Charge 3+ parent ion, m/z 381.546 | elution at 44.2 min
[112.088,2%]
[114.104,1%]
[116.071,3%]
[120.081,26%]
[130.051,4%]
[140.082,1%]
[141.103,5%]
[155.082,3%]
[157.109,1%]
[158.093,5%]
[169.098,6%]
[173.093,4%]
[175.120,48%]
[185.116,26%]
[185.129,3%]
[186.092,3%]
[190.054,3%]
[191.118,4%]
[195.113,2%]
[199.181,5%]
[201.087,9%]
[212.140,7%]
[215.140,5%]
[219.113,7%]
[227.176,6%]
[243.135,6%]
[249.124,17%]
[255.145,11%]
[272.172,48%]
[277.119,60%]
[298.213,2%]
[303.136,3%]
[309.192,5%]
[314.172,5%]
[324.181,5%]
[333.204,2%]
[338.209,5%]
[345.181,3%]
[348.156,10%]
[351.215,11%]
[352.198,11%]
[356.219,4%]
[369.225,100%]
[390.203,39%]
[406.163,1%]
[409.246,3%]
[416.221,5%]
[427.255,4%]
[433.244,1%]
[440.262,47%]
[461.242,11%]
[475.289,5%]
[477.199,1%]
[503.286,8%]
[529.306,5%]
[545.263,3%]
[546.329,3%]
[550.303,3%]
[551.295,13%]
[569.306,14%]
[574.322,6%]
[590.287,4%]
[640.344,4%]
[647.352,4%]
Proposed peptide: FELLAEAPPR
How sure: 0.99
Modified residues: none
Chemical formula: C53H83N13O15
Bonds covered: 8 of 9
Protein: Protein FAM43A (FAM43A, Q8N2R8)
Protein's organism: Homo sapiens
Order not shown by the fragments: F1-E2
Interpreted peaks: 175.120 -> y1, 272.172 -> y2, 369.225 -> y3, 185.116 -> y3^2+, 440.262 -> y4, 569.306 -> y5, 640.344 -> y6, 277.119 -> b2, 390.203 -> b3, 503.286 -> b4, 574.322 -> b5, 157.109 -> y1-H2O, 158.093 -> y1-NH3, 255.145 -> y2-NH3, 351.215 -> y3-H2O, 352.198 -> y3-NH3, 551.295 -> y5-H2O, 249.124 -> a2, 546.329 -> a5, 141.103 -> internal-AP-CO, 169.098 -> internal-AP, 173.093 -> internal-AE-CO, 185.129 -> internal-LA, 195.113 -> internal-PP, 199.181 -> internal-LL-CO, 201.087 -> internal-AE, 215.140 -> internal-EL-CO, 227.176 -> internal-LL, 243.135 -> internal-EL, 298.213 -> internal-LLA, 314.172 -> internal-LAE, 338.209 -> internal-ELL-H2O, 356.219 -> internal-ELL, 427.255 -> internal-ELLA, 112.088 -> immonium R-NH3, 120.081 -> immonium F

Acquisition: Sample species: Homo sapiens. Proteolysis: trypsin. Method used for fragmentation: HCD.